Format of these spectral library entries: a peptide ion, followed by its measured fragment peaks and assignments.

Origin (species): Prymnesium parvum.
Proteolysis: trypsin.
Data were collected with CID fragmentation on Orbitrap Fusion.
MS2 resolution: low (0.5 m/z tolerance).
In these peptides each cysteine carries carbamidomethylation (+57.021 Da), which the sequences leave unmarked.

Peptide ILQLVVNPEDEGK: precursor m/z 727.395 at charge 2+
<pre>
227.10|5 b2
242.14|7
355.27|20 b3
437.40|6
448.35|5 y4
454.25|6
468.32|20 b4
469.31|6 b4 13C
508.05|5
508.36|5
522.38|5
539.27|7
553.30|5
567.37|70 b5
568.49|14 b5 13C
569.45|8
570.35|5
592.87|25
605.31|7
607.31|6
614.32|23 y11²⁺
614.73|11
638.35|5
649.41|7 b6-NH3
666.46|69 b6
667.37|26 b6 13C
668.21|5
674.31|44 y6
674.89|4
675.28|10
676.42|5
677.39|6
682.25|5
683.57|5
695.91|5
700.37|5
707.24|7
709.61|10
710.67|5
714.39|6
715.34|7
715.95|6
718.37|35 prec-H2O²⁺
718.92|62
719.58|5
771.31|4 y7-NH3
780.54|20 b7
781.54|6 b7 13C
788.37|88 y7
789.32|31 y7 13C
815.52|6
845.62|6
887.43|100 y8
888.47|46 y8 13C
927.67|5
929.45|5
986.50|33 y9
987.55|13 y9 13C
1009.55|7
1010.48|7
1099.57|23 y10
1100.65|10 y10 13C
1213.59|6
1227.54|5 y11
</pre>
Certainty: 99%

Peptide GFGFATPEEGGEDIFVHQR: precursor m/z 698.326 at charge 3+
<pre>
205.08|5 b2
262.17|14 b3
279.22|3
307.21|4
363.10|3
364.20|4
381.22|26 a4
409.22|11 b4
414.35|4
415.25|3
416.33|3
435.21|6
440.32|3 y3
452.21|14
462.24|3 b5-H2O
477.26|13
480.20|15 b5
522.29|3
539.28|4 y4
540.23|3
541.17|4
553.22|6
558.24|4
563.28|21 b6-H2O
576.23|6
579.23|3
581.25|19 b6
605.32|4
608.28|15
624.32|17
624.75|4
630.31|8
674.50|5
675.45|6
676.43|4
677.37|5
679.67|3
680.25|7
686.01|7
686.45|15 y5
688.81|6
689.30|13
692.36|13 prec-H2O³⁺
707.42|9
756.83|87 y13²⁺
757.29|9
788.48|7
807.42|76 b8 or y14²⁺
820.49|10
833.92|11 y15-H2O²⁺
834.44|3
835.39|3
836.50|5
837.47|5
838.37|6
842.93|100 y15²⁺
844.02|3
844.86|4
916.44|16 y16²⁺
919.47|8
936.00|9 y17-H2O²⁺
944.97|65 y17²⁺
945.56|4
949.39|6
</pre>
Certainty: 99%

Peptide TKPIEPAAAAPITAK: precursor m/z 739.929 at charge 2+
<pre>
230.20|13 b2
276.08|4
285.21|4
312.10|4
340.23|8
391.06|6
436.03|4
440.24|22 b4
454.53|4
502.14|8
507.61|5
522.10|4
525.26|7
526.20|4
529.38|6 y5
540.27|4
569.43|8 b5
592.27|4
593.25|9
595.29|5
600.53|7 y6
625.38|56 y13²⁺
625.73|5
630.76|4
640.92|5
659.82|5
667.40|5
669.56|5
671.46|7 y7
675.39|15
677.33|6
679.34|4
681.24|6
683.14|8
687.45|4
689.27|4
689.58|5 y14²⁺
695.37|5
701.40|8
702.00|4
703.43|5
707.42|6
707.87|10
708.43|5
710.52|8
721.25|22
721.72|19
722.38|13
730.33|32
730.80|44 prec-H2O²⁺
731.36|10
753.54|4
754.22|4
770.27|4
829.62|5
909.47|6
910.51|79 y10
950.63|7 b10
975.49|4
1039.58|21 y11
1062.57|5
1114.53|5
1119.37|5
1249.78|100 y13
</pre>
Certainty: 99%

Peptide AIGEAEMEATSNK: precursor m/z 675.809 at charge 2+
<pre>
258.17|9
273.13|16
284.18|14
348.12|22 y3
353.10|8 b4-H2O
371.12|16 b4
372.20|16
401.12|8
415.15|8
430.28|26
442.31|9 b5
449.30|26 y4
454.19|11
455.13|9
458.25|14
459.26|23
471.28|38
472.22|9
473.23|8
476.18|15
476.51|10
490.23|12
507.01|8
508.25|25
520.19|26 y5
524.95|8
525.31|18
526.29|59
533.33|13
543.42|26
544.24|69
553.16|10 b6-H2O
571.40|17 b6
574.61|8
575.76|34
583.72|20 y11²⁺
586.27|9
604.31|15
639.39|31
640.23|8
641.16|9
645.11|8
649.40|29 y6
649.82|10
657.43|100
658.25|18
664.43|8
666.34|19
666.82|55 prec-H2O²⁺
702.35|13 b7
764.42|12
780.37|38 y7
831.31|15 b8
851.39|9
879.39|48
880.59|10
902.35|23 b9
909.17|12
909.49|30 y8
978.48|31
979.47|17
980.46|64 y9
1003.45|33 b10
1166.51|100 y11
</pre>
Certainty: 99%

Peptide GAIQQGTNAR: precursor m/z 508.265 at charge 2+
<pre>
175.09|16 y1
197.15|5
230.18|6
242.14|47 b3
246.15|20 y2
248.17|23
257.10|6
259.17|7
261.17|6
360.18|22 y3
361.23|7 y3 13C
370.10|18 b4
370.45|11
371.16|13
376.14|5
378.69|12 y7-H2O²⁺
379.16|12
380.20|6
387.71|24 y7²⁺
388.13|22
393.24|19
418.20|7
435.66|7
436.26|5
443.96|8
444.27|55 y8²⁺
444.72|19
445.20|8
455.68|6
459.68|7
461.27|11 y4
462.29|6
473.09|9
473.44|6
476.22|9
476.84|9
481.68|5
486.64|14
490.30|41
490.82|13
491.24|33
491.66|5
492.71|8
493.47|5
498.32|57 b5
499.22|58
499.70|100 prec-H2O²⁺
500.23|37
500.79|5
518.29|65 y5
519.28|29 y5 13C
555.27|7 b6
556.25|6
618.17|6
646.30|56 y6
647.34|25 y6 13C
656.27|7 b7
770.33|10 b8
771.39|8
774.54|33 y7
775.42|18 y7 13C
841.43|5 b9
842.31|5
887.40|5 y8
</pre>
Certainty: 99%